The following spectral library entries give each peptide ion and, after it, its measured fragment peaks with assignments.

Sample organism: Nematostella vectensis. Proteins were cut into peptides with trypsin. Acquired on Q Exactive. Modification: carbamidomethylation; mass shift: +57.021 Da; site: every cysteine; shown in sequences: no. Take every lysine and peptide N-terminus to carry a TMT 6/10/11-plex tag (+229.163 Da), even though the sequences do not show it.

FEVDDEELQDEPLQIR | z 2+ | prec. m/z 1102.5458
[
  100.103: 5
  101.070: 10 <Imm-Q>
  102.055: 3 <Imm-E>
  110.071: 8
  112.087: 4 <Imm-R-NH3>
  115.086: 5
  116.070: 4
  120.080: 5 <Imm-F>
  136.075: 6
  138.055: 5
  140.047: 15
  157.108: 4 <y1-H2O>
  158.092: 10 <y1-NH3>
  158.136: 6
  168.065: 7
  169.133: 3
  173.149: 3
  175.118: 50 <y1>
  175.156: 3
  176.159: 19
  182.057: 3
  183.149: 7 <int(PL-CO)>
  186.076: 2
  188.159: 12
  197.128: 5
  204.086: 3
  211.143: 5 <int(PL)>
  214.154: 2 <int(LQ-CO)>
  230.169: 100 <intact tag>
  242.149: 7 <int(LQ)>
  244.093: 3 <int(QD)>
  245.076: 2 <int(DE)>
  248.180: 8
  266.078: 5
  271.176: 3 <y2-NH3>
  288.202: 17 <y2>
  307.105: 4
  329.239: 2
  339.201: 23 <int(PLQ)>
  349.243: 22 <a1>
  373.134: 3 <int(QDE)>
  376.274: 11
  377.237: 35 <b1>
  381.223: 4
  399.235: 4 <y3-NH3>
  416.261: 6 <y3>
  452.287: 3 <int(PLQI)>
  478.284: 17 <a2>
  506.280: 49 <b2>
  577.353: 6 <a3>
  592.345: 5
  605.348: 20 <b3>
  609.369: 13 <y5-NH3>
  626.396: 58 <y5>
  720.373: 37 <b4>
  737.424: 7 <y6-H2O>
  755.438: 74 <y6>
  822.446: 2
  835.400: 45 <b5>
  851.526: 4
  854.521: 3
  870.467: 6 <y7>
  916.478: 2
  937.456: 3
  964.444: 16 <b6>
  980.514: 3 <y8-H2O>
  998.524: 8 <y8>
  1046.716: 2
  1053.557: 3
  1065.492: 4 <a7>
  1093.483: 24 <b7>
  1094.040: 21 <precursor-NH3²⁺>
  1111.610: 8 <y9>
  1166.631: 3
  1189.552: 3
  1206.571: 12 <b8>
  1240.643: 4 <y10>
  1334.623: 6 <b9>
  1351.673: 3 <y11-H2O>
  1369.691: 14 <y11>
  1432.636: 4 <b10-NH3>
  1449.654: 23 <b10>
  1467.697: 3 <y12-NH3>
  1484.717: 12 <y12>
  1485.716: 25
  1517.841: 4
  1561.672: 4 <b11-NH3>
  1578.692: 10 <b11>
  1582.732: 3
  1599.743: 6 <y13>
  1679.859: 6
  1698.804: 5 <y14>
  1699.810: 14
  1810.842: 4 <y15-NH3>
  1828.852: 12
  1975.939: 10
  2029.944: 9
  2030.918: 3
  2046.962: 13
  2047.960: 32
]
Estimated probability: 99%

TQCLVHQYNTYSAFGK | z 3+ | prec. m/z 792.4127
[
  101.071: 7 <Imm-Q>
  102.055: 5
  110.071: 100 <Imm-H>
  111.073: 3
  120.081: 6 <Imm-F>
  133.043: 3 <Imm-C(cam)>
  136.075: 10 <Imm-Y>
  140.047: 6
  147.113: 2
  155.092: 8
  158.136: 3
  175.119: 10
  176.159: 15
  188.159: 9
  216.098: 2 <int(NT)>
  229.167: 2
  230.170: 93 <intact tag>
  237.135: 3 <int(VH)>
  238.654: 4
  247.107: 4
  248.180: 7
  249.097: 3
  264.134: 4 <int(QY-CO)>
  266.124: 13 <int(HQ)>
  273.211: 3
  276.168: 2
  287.191: 3
  292.128: 2 <int(QY)>
  301.207: 4
  301.243: 17
  313.243: 2
  315.259: 2
  321.194: 2
  327.206: 2
  329.238: 16
  331.217: 3 <b1>
  343.253: 3
  361.152: 2
  366.700: 2
  368.180: 3
  372.244: 4
  376.275: 28 <y1>
  388.255: 2
  390.200: 3
  411.178: 2
  416.252: 3
  433.296: 26 <y2>
  459.275: 5 <b2>
  528.298: 3
  530.290: 3
  540.335: 2
  580.364: 24 <y3>
  591.311: 3 <a3>
  601.331: 2
  617.380: 7
  619.306: 25 <b3>
  651.401: 13 <y4>
  669.377: 5
  670.359: 3
  695.340: 2
  700.362: 3
  704.396: 10 <a4>
  731.396: 2
  732.389: 41 <b4>
  738.433: 23 <y5>
  759.910: 4
  760.410: 42
  803.460: 9 <a5>
  830.454: 3
  831.457: 58 <b5>
  852.429: 3
  884.489: 3
  901.495: 11 <y6>
  914.492: 7
  917.487: 2
  940.523: 9 <a6>
  966.512: 4
  968.516: 34 <b6>
  985.543: 20
  1002.542: 7 <y7>
  1029.523: 2
  1068.577: 4 <a7>
  1096.575: 24 <b7>
  1116.589: 6 <y8>
  1231.643: 3 <a8>
  1255.614: 18
  1259.633: 4 <b8>
  1279.649: 6 <y9>
  1281.757: 3
  1328.656: 3
  1359.816: 3
  1361.681: 7
  1373.677: 6 <b9>
  1390.807: 2
  1425.759: 4
  1426.739: 6
  1456.717: 5 <b10-H2O>
  1501.804: 2
  1516.939: 9
  1565.895: 3
]
Estimated probability: 99%

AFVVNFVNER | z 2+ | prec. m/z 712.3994
[
  100.103: 3
  101.071: 9
  102.055: 5 <Imm-E>
  110.071: 45
  112.087: 4 <Imm-R-NH3>
  116.071: 2
  120.081: 42 <Imm-F>
  136.076: 5
  158.092: 6 <y1-NH3>
  158.136: 6
  172.071: 5
  173.128: 5
  175.119: 38 <y1>
  176.159: 14
  188.159: 13
  214.118: 6
  216.097: 2
  219.148: 4
  226.082: 3
  230.170: 100 <intact tag>
  231.112: 2
  237.134: 2
  243.108: 3
  247.143: 2
  248.180: 33
  252.108: 6
  269.124: 2
  273.212: 11 <a1>
  287.135: 2 <y2-NH3>
  301.206: 18 <b1>
  304.160: 3 <y2>
  315.258: 13
  343.253: 17
  345.196: 5
  359.212: 3
  361.186: 3 <int(VNF)>
  376.275: 14
  384.150: 2
  401.177: 5 <y3-NH3>
  418.204: 3 <y3>
  420.280: 4 <a2>
  430.286: 2
  433.296: 4
  444.300: 6
  448.275: 15 <b2>
  458.280: 7
  463.307: 13
  472.296: 3
  474.282: 2
  489.278: 4
  515.301: 3
  519.348: 4 <a3>
  529.318: 3
  534.344: 11
  541.317: 4
  547.343: 16 <b3>
  559.328: 48
  600.353: 2
  602.361: 7
  646.411: 10 <b4>
  672.410: 11
  678.397: 2
  681.412: 11
  690.917: 2
  704.384: 4
  706.396: 6
  715.380: 17
  715.444: 6
  743.448: 12
  752.448: 8
  760.453: 14 <b5>
  778.380: 3 <y6>
  786.417: 11
  789.431: 4
  807.447: 3
  865.532: 8
  877.452: 5 <y7>
  885.483: 3
  890.516: 5
  907.522: 5 <b6>
  961.557: 4
  976.519: 4 <y8>
  980.557: 2
  981.563: 5
  1007.592: 3
  1014.532: 3
  1048.579: 2
  1067.596: 3
  1081.608: 5
  1121.631: 2
  1123.588: 4 <y9>
  1124.589: 14
  1195.604: 7
  1248.728: 3
  1249.690: 4
  1250.630: 3
  1265.718: 3
  1266.668: 20
  1267.660: 42
  1406.859: 5
]
Estimated probability: 99%

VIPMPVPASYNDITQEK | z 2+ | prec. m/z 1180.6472
[
  104.052: 2 <Imm-M>
  110.071: 1
  136.075: 1 <Imm-Y>
  138.054: 1
  140.047: 3
  141.101: 1 <int(PA-CO)>
  153.101: 2
  158.135: 1
  169.096: 2 <int(PA)>
  169.133: 7 <int(PV-CO)>
  175.118: 1
  176.159: 8
  183.148: 1 <int(IP-CO)>
  188.159: 3
  197.128: 5 <int(PV)>
  201.105: 4 <int(PM-CO)>
  211.143: 2 <int(IP)>
  229.100: 10 <int(PM)>
  229.166: 2
  229.185: 1
  230.169: 54 <intact tag>
  238.117: 1 <int(PAS-H2O)>
  248.179: 2
  256.128: 2 <int(PAS)>
  300.239: 2
  301.243: 31 <a1>
  308.141: 1
  315.258: 1
  325.115: 1
  326.152: 4 <int(PMP)>
  328.167: 1 <int(MPV)>
  328.234: 4
  328.253: 7
  329.237: 99 <b1>
  330.269: 1
  342.182: 1 <int(IPM)>
  343.253: 1
  365.216: 1 <int(PVPA)>
  376.274: 18 <y1>
  397.226: 2
  398.330: 2
  401.182: 1
  414.326: 16 <a2>
  419.191: 1 <int(PASY)>
  425.220: 4 <int(PMPV)>
  441.318: 4
  442.321: 100 <b2>
  489.359: 1
  495.384: 1
  505.317: 11 <y2>
  510.310: 2
  530.347: 1
  533.233: 1 <int(PASYN)>
  538.304: 1
  539.373: 7 <b3>
  557.386: 1
  616.348: 2 <y3-NH3>
  630.248: 1
  633.375: 10 <y3>
  642.419: 11 <a4>
  648.259: 7 <int(PASYND)>
  670.413: 26 <b4>
  723.478: 2
  734.422: 20 <y4>
  738.877: 1 <y11-H2O²⁺>
  761.345: 2
  767.472: 3 <b5>
  838.538: 8 <a6>
  844.378: 3
  845.948: 1 <y13²⁺>
  847.505: 16 <y5>
  866.534: 14 <b6>
  959.993: 2 <y15²⁺>
  962.529: 6 <y6>
  990.450: 2
  1016.533: 1 <y16²⁺>
  1059.551: 1 <y7-NH3>
  1072.475: 1
  1076.573: 7 <y7>
  1119.491: 1
  1172.134: 2 <precursor-NH3²⁺>
  1185.559: 1
  1239.636: 5 <y8>
  1326.670: 8 <y9>
  1337.635: 2
  1397.705: 3 <y10>
  1476.748: 3 <y11-H2O>
  1494.758: 55 <y11>
  1513.789: 4 <b12>
  1533.744: 1
  1543.702: 1
  1593.825: 2 <y12>
  1626.864: 1 <b13>
  1672.863: 2 <y13-H2O>
  1690.877: 20 <y13>
  1821.921: 3 <y14>
  1900.963: 2 <y15-H2O>
  1918.972: 23 <y15>
  2032.047: 2 <y16>
  2203.172: 5
]
Estimated probability: 99%

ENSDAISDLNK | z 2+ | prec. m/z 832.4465
[
  101.071: 3
  110.071: 4
  112.087: 2
  115.086: 4
  116.070: 3
  133.042: 2
  136.075: 3
  138.054: 3
  140.046: 22
  150.054: 2
  156.112: 3
  158.091: 6
  158.135: 4
  164.046: 3
  168.064: 8
  175.118: 25
  175.155: 3
  176.159: 14
  188.158: 8
  214.106: 6
  229.165: 3
  230.169: 100 <intact tag>
  248.179: 6
  266.077: 4
  271.175: 8
  284.088: 2
  288.201: 31
  307.103: 5
  313.241: 3
  314.096: 4
  322.161: 3
  325.114: 4
  329.132: 7
  330.268: 3
  331.216: 11 <a1>
  332.107: 3
  345.195: 2
  355.192: 3
  359.211: 20 <b1>
  376.237: 3
  376.274: 48 <y1>
  398.154: 8
  416.164: 5
  445.258: 3 <a2>
  473.254: 7 <b2>
  473.290: 3 <y2-NH3>
  473.324: 2
  475.341: 5
  489.356: 12
  490.317: 18 <y2>
  504.275: 37
  519.259: 5
  527.196: 8
  532.290: 3 <a3>
  547.782: 3
  560.284: 8 <b3>
  589.318: 3
  603.400: 43 <y3>
  604.294: 2
  619.393: 5
  634.285: 8
  675.311: 52 <b4>
  692.374: 3
  718.364: 2
  718.425: 7 <y4>
  732.384: 11
  732.477: 5
  746.348: 24 <b5>
  783.426: 3
  805.458: 23 <y5>
  814.399: 3
  814.481: 3
  859.430: 14 <b6>
  918.542: 9 <y6>
  932.440: 3
  946.462: 5 <b7>
  989.578: 29 <y7>
  1030.601: 2
  1043.473: 4 <b8-H2O>
  1060.491: 2
  1061.489: 40 <b8>
  1104.598: 4 <y8>
  1145.620: 3
  1146.565: 3
  1174.570: 8 <b9>
  1175.536: 7
  1191.626: 4 <y9>
  1288.622: 13 <b10>
  1289.598: 6
  1305.674: 9 <y10>
  1306.620: 6
  1386.742: 4
  1416.700: 3
  1434.719: 8
  1487.733: 3
  1488.736: 13
  1505.755: 17
  1506.752: 71
  1617.862: 3
  1645.873: 20
]
Estimated probability: 99%

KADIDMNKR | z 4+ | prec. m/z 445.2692
[
  100.103: 3
  104.053: 13 <Imm-M>
  110.071: 13
  112.087: 7 <Imm-R-NH3>
  115.086: 3
  116.070: 5
  120.081: 2
  132.069: 3
  136.075: 2
  156.076: 2
  156.114: 2
  158.092: 5 <y1-NH3>
  158.135: 5
  175.118: 37 <y1>
  176.159: 8
  188.159: 5
  201.122: 2
  229.165: 2
  230.169: 53 <intact tag>
  245.148: 2
  247.196: 3
  248.180: 37
  313.242: 2
  330.269: 2
  343.253: 4
  376.274: 6
  386.747: 6
  388.731: 4
  430.298: 7
  472.305: 2 <int(NK)>
  472.342: 2
  473.327: 7
  480.311: 3
  490.317: 3
  500.802: 7
  515.348: 5 <y2-NH3>
  532.374: 12 <y2>
  540.313: 2
  540.646: 29
  544.330: 4
  545.275: 4
  549.333: 3
  559.431: 16 <a1>
  566.823: 5 <b6²⁺>
  567.342: 4
  570.379: 6
  586.383: 2
  587.426: 12 <b1>
  587.870: 2
  615.363: 5
  616.361: 12
  619.331: 3
  620.329: 10
  629.390: 9 <y3-NH3>
  630.468: 4 <a2>
  640.359: 2
  658.461: 3 <b2>
  667.431: 3
  701.504: 4
  702.452: 2
  722.887: 2
  731.501: 2
  747.452: 3
  760.431: 5 <y4-NH3>
  773.489: 57 <b3>
  777.457: 100 <y4>
  843.473: 5
  844.471: 13
  848.439: 4
  857.594: 2
  875.458: 2 <y5-NH3>
  886.573: 8 <b4>
  888.626: 9
  889.026: 13
  892.483: 3 <y5>
  903.598: 2
  929.614: 5
  1001.599: 80 <b5>
  1005.567: 26 <y6>
  1026.632: 2
  1120.592: 2 <y7>
  1149.668: 2
  1158.668: 3
  1175.653: 6
  1175.737: 6
  1191.629: 7 <y8>
  1246.681: 4 <b7>
  1263.707: 2
  1306.667: 3
  1332.855: 10
  1390.759: 2
  1445.770: 6
  1461.799: 8
  1463.792: 29
  1548.887: 9
  1575.943: 6
  1602.900: 14
  1620.922: 93
  1648.914: 3
  1760.043: 2
]
Estimated probability: 99%